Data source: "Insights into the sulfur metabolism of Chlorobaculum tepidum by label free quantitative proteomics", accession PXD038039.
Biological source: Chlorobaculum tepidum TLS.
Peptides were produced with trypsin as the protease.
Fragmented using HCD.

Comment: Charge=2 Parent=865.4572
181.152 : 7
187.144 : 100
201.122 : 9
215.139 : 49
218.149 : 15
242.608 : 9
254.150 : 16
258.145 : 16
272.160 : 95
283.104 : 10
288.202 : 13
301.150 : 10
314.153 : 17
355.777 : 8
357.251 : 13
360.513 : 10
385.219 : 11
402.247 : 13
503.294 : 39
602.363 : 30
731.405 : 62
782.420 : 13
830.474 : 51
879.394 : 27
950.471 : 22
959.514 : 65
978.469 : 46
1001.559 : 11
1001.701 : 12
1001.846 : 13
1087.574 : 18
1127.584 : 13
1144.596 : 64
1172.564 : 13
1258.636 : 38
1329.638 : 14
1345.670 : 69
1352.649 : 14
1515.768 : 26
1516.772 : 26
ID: TLGLSNGQEVEVTNLR
Assignment confidence: 0.99
Competing matches: -
Calculated monoisotopic mass: 1728.9006 Da
Error: -0.5 ppm
Matched intensity: 73%
Bond coverage: 13 of 15
Protein: Polysulfide reductase, subunit A, putative (CT0496, Q8KF36)
Protein's organism: Chlorobaculum tepidum
Neutral mass: 1728.900 Da
Order not shown by the fragments: T1-L2, L15-R16
Marked peaks: 187.144 = a2; 272.160 = b3; 1345.670 = y12; 959.514 = y8; 1144.596 = y10; 731.405 = y6; 830.474 = y7; 215.139 = b2; 503.294 = y4; 1258.636 = y11; 602.363 = y5; 1516.772 = y14 isotope; 1515.768 = y14; 1087.574 = y9; 258.145 = int(GLS); 254.150 = b3-H2O; 402.247 = y3; 288.202 = y2; 385.219 = y3-NH3; 201.122 = int(LS)